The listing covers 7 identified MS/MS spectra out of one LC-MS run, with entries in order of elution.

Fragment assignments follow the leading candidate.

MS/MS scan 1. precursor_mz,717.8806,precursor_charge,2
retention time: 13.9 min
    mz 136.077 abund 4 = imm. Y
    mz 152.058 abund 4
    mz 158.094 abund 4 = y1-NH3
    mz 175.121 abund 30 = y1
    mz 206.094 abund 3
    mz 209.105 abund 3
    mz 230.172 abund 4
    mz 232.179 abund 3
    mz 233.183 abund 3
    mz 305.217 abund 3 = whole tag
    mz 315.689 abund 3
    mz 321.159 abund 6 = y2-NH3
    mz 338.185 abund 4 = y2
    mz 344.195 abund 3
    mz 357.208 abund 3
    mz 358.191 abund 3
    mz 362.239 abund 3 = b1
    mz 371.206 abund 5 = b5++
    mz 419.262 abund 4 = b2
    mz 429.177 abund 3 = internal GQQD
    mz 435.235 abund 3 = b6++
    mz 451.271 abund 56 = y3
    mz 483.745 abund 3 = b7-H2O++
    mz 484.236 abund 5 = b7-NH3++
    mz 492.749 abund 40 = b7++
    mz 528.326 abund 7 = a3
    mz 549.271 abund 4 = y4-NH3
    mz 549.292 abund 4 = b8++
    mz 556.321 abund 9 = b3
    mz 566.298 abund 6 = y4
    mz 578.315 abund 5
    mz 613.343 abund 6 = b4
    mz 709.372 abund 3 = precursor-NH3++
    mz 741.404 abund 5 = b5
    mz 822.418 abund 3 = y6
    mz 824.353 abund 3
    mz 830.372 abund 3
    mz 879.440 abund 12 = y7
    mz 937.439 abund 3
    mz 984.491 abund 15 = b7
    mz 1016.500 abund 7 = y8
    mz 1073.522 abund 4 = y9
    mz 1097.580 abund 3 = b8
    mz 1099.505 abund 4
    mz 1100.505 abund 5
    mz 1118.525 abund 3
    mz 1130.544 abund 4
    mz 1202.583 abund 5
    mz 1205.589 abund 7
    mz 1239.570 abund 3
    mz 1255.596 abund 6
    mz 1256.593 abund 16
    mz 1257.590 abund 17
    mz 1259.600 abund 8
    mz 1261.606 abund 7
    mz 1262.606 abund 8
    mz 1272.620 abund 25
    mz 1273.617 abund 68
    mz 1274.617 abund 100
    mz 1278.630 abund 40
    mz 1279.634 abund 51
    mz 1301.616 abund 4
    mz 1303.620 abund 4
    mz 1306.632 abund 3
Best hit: (tmtpro)-GGHGQQDLYR
Conf.: confident, 99%
Elemental formula: C55[13C]7H96N18[15N]2O19; Monoisotopic mass: 1433.7336 Da; Error: +9.1 ppm; Intensity explained: 38%; Neutral mass: 1433.747 Da

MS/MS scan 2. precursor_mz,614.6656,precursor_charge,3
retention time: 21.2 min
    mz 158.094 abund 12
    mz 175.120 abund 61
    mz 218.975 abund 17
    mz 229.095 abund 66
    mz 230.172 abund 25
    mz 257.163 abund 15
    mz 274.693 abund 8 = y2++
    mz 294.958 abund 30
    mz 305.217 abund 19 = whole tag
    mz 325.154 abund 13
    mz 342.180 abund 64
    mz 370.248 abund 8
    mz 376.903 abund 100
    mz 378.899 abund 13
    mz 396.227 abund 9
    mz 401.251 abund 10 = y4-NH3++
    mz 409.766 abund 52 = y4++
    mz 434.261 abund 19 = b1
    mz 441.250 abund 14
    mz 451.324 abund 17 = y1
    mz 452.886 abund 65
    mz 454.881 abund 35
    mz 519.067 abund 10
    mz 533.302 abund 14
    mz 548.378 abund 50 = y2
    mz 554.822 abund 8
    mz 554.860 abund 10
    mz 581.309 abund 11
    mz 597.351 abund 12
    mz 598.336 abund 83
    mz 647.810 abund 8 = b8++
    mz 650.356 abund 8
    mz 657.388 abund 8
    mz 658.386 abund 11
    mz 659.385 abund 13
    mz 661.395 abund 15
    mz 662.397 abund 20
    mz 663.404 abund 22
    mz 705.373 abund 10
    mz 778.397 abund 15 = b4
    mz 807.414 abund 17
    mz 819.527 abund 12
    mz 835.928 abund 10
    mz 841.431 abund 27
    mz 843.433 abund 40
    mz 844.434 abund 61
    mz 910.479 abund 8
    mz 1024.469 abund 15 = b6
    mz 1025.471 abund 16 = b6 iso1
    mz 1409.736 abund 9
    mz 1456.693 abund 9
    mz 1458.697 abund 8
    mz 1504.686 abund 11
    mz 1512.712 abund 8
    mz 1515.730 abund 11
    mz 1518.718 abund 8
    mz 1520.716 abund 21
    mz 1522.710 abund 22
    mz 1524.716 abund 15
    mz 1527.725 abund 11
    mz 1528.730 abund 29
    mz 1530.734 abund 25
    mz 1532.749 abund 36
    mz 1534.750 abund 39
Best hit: (tmtpro)-ESQEMDNRPK(tmtpro)
Conf.: fairly confident, 90%
Elemental formula: C64[13C]14H130N18[15N]4O26S; Monoisotopic mass: 1840.9598 Da; Error: +8.2 ppm; Intensity explained: 16%; Neutral mass: 1840.975 Da

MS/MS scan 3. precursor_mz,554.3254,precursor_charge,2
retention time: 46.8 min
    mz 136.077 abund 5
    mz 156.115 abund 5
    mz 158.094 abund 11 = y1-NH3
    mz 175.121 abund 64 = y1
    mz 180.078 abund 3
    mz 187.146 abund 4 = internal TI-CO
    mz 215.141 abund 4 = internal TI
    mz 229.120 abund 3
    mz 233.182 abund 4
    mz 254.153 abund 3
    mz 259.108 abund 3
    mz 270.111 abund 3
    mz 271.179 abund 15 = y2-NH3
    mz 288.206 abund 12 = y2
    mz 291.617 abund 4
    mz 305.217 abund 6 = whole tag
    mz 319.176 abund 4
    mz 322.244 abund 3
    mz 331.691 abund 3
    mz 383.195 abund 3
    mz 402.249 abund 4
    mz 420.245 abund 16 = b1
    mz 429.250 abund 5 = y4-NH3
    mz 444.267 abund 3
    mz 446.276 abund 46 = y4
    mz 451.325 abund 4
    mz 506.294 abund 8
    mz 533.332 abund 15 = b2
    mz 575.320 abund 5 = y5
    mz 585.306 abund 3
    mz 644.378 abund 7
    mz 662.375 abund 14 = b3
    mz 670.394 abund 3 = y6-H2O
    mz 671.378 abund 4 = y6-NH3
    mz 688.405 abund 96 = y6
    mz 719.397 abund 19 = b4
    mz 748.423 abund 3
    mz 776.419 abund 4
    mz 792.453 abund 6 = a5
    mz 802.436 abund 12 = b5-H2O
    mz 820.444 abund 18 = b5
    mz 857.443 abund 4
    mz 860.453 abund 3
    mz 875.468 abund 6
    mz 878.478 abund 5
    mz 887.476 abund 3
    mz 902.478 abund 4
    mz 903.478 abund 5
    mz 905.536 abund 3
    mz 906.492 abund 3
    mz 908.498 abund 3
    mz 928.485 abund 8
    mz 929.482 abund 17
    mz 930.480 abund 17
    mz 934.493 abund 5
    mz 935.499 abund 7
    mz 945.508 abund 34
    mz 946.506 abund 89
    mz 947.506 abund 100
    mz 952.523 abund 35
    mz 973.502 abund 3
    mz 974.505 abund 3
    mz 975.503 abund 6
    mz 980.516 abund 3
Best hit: (tmtpro)-DLEGTIR
Conf.: confident, 99%
Elemental formula: C41[13C]7H83N11[15N]2O16; Monoisotopic mass: 1106.6256 Da; Error: +9.6 ppm; Intensity explained: 46%; Neutral mass: 1106.636 Da

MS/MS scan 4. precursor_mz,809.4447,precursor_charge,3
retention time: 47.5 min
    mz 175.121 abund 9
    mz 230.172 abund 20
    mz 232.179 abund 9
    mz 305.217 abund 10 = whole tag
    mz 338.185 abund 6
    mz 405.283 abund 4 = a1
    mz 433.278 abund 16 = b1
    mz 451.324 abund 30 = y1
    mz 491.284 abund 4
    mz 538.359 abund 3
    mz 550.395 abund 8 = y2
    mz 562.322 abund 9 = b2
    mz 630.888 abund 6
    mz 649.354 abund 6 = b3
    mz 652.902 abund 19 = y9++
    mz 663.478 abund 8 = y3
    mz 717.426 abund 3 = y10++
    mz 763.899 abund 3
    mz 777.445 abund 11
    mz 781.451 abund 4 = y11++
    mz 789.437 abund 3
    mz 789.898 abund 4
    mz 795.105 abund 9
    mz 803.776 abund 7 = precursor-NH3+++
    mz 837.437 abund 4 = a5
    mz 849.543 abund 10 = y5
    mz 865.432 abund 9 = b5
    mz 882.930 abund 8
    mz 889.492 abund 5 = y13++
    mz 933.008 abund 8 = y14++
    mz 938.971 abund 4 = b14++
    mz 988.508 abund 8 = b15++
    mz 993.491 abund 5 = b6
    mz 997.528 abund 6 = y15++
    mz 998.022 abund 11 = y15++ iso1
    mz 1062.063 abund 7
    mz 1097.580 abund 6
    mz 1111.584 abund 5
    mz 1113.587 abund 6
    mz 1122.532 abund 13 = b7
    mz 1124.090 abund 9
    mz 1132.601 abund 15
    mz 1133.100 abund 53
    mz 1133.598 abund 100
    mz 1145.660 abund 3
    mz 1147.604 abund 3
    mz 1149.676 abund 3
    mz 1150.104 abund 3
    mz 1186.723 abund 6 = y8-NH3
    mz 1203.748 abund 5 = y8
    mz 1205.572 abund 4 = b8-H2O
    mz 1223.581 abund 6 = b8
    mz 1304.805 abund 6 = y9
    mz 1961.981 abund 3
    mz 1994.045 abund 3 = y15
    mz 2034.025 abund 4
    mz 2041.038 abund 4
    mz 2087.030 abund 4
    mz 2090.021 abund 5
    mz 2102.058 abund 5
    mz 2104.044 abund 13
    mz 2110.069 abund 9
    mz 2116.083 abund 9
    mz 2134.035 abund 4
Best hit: (tmtpro)-QESSEQETPTRGELVK(tmtpro)
Conf.: confident, 99%
Elemental formula: C90[13C]14H174N24[15N]4O37; Monoisotopic mass: 2425.2946 Da; Error: +7.3 ppm; Intensity explained: 39%; Neutral mass: 2425.312 Da

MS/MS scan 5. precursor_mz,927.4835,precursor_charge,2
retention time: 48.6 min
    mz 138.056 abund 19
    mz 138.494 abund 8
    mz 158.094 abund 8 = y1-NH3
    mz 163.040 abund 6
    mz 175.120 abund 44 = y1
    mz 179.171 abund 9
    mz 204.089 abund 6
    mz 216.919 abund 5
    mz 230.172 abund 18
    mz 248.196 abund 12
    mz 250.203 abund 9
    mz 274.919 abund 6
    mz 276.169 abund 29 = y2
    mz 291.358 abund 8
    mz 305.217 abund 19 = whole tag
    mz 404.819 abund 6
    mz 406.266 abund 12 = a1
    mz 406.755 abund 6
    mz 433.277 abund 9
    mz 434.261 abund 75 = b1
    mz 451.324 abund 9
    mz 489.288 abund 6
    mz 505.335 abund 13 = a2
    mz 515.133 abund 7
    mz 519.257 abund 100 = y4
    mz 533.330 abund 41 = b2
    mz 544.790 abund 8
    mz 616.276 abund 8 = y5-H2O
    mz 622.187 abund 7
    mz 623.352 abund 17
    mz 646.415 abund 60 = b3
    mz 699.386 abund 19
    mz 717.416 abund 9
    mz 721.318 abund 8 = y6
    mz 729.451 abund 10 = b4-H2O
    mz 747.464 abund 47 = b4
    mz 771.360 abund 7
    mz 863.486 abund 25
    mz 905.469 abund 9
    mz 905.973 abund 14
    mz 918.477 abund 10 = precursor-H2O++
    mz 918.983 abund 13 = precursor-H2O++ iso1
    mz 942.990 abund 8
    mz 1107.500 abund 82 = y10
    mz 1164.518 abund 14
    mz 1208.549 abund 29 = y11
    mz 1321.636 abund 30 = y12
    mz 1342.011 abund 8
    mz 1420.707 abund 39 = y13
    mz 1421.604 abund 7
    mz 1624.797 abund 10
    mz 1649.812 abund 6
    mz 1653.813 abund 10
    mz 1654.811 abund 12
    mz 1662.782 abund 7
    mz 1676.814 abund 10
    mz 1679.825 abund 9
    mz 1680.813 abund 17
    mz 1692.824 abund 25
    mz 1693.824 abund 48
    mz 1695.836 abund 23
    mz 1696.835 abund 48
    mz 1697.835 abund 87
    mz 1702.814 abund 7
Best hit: (tmtpro)-EVLTPTSTSDNETR
Conf.: confident, 99%
Elemental formula: C70[13C]7H129N19[15N]2O31; Monoisotopic mass: 1852.9339 Da; Error: +10.0 ppm; Intensity explained: 52%; Neutral mass: 1852.952 Da

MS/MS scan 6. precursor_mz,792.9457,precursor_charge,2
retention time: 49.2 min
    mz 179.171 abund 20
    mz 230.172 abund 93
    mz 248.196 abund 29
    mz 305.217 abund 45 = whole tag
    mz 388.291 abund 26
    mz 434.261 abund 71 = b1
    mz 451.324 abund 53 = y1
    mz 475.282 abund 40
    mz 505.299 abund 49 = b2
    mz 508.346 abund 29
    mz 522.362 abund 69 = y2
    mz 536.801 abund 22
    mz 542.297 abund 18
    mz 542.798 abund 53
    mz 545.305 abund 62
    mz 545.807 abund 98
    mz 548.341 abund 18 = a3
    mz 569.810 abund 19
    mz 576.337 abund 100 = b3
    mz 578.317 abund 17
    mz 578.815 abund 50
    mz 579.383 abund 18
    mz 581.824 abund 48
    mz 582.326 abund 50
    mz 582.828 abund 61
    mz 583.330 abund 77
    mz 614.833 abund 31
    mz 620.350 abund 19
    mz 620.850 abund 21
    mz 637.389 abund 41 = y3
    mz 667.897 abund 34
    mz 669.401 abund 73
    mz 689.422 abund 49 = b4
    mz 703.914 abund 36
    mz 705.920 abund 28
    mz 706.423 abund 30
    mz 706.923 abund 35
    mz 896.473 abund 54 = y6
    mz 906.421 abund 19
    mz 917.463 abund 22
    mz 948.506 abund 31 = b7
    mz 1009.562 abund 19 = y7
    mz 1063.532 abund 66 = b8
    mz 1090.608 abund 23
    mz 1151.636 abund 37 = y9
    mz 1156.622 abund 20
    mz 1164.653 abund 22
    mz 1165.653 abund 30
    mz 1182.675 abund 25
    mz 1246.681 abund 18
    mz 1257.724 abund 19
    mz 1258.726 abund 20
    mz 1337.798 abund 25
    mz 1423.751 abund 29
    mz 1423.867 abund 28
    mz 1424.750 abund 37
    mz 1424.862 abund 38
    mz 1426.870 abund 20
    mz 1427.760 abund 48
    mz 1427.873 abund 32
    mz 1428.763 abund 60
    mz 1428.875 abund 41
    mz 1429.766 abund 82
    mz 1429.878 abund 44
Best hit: (tmtpro)-EAALGSDDAK(tmtpro)
Conf.: confident, 99%
Elemental formula: C55[13C]14H115N13[15N]4O24; Monoisotopic mass: 1583.8652 Da; Error: +7.3 ppm; Intensity explained: 28%; Neutral mass: 1583.877 Da

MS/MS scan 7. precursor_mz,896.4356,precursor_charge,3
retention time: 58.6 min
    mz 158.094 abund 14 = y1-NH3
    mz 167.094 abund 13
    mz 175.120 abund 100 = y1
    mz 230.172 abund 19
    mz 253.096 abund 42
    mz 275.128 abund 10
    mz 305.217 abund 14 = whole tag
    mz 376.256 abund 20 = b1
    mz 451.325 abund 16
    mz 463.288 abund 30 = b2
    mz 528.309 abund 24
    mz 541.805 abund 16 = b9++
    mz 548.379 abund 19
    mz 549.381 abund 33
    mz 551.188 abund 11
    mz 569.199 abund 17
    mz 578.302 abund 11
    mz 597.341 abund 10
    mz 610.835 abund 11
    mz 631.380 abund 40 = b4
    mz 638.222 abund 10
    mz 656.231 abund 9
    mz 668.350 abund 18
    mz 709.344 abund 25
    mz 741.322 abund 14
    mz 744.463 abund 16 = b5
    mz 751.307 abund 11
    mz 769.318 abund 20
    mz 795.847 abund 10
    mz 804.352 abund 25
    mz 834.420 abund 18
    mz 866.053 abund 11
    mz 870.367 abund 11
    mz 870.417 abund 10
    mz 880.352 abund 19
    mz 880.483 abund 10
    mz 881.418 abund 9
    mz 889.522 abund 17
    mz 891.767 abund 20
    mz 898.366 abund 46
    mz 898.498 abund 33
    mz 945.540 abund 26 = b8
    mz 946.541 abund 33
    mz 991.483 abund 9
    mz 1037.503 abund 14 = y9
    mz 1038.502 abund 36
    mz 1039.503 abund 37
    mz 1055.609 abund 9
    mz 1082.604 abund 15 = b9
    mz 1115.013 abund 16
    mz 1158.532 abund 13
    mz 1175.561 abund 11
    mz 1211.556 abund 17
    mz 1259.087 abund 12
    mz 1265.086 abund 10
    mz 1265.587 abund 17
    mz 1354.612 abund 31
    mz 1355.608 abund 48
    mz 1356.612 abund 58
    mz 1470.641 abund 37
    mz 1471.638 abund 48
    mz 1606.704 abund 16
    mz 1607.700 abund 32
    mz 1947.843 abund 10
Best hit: (tmtpro)-ASPALGSGHHDGSGDSLEMSSLDR
Conf.: fairly confident, 90%
Elemental formula: C103[13C]7H176N32[15N]2O42S; Monoisotopic mass: 2686.2578 Da; Error: +10.1 ppm; Intensity explained: 22%; Neutral mass: 2686.285 Da

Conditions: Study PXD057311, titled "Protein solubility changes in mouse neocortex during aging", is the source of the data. Origin (species): Mus musculus. The study examines how protein solubility changes in mouse neocortex during aging, profiling the insoluble proteome (insolubilome) as a readout of proteostasis. Neocortex tissue fractions from mice of different ages were labelled with 18-plex TMT, pooled and fractionated, so every run contains all conditions. Sample conditions: run type: fraction series; material: neocortex; fraction: basic pH fraction 42. Digestion of the proteins employed trypsin. Fragmentation: HCD; instrument: Orbitrap Exploris 480.